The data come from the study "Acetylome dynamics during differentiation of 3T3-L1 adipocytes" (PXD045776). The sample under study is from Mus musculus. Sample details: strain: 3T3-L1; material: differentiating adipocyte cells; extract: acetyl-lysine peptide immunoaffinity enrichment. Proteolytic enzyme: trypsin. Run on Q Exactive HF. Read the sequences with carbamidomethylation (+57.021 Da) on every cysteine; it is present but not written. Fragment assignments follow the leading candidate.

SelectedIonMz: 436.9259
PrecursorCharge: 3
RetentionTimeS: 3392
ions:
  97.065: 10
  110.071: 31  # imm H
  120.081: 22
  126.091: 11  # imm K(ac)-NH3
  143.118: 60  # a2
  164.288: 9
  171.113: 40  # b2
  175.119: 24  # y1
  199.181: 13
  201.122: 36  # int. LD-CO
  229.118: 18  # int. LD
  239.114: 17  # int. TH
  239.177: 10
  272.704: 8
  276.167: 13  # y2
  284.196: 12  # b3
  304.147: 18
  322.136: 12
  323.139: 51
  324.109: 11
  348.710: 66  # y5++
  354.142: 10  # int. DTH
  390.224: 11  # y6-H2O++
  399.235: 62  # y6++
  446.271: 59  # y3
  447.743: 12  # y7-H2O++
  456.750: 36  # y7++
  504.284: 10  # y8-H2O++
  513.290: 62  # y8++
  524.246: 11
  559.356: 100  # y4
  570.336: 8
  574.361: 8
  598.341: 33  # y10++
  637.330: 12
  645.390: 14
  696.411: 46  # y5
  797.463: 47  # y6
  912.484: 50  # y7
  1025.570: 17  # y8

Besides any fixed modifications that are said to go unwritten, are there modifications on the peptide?
Yes. On the peptide: acetylation on K9.

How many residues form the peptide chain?
A total of 11 residues.

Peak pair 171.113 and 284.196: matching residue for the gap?
Measured gap 113.083 versus residue mass 113.084: a match to leucine or isoleucine (L/I).

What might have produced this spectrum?
- LGLLDTHLK[Acetyl]TR: 99%

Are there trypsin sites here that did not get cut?
No missed sites.

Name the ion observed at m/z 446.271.
The ion at m/z 446.271 is y3, corresponding to the last 3 residues (KTR), charge 1+.

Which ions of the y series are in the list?
y1, y2, y3, y4, y5, y6, y7, y8 and y10.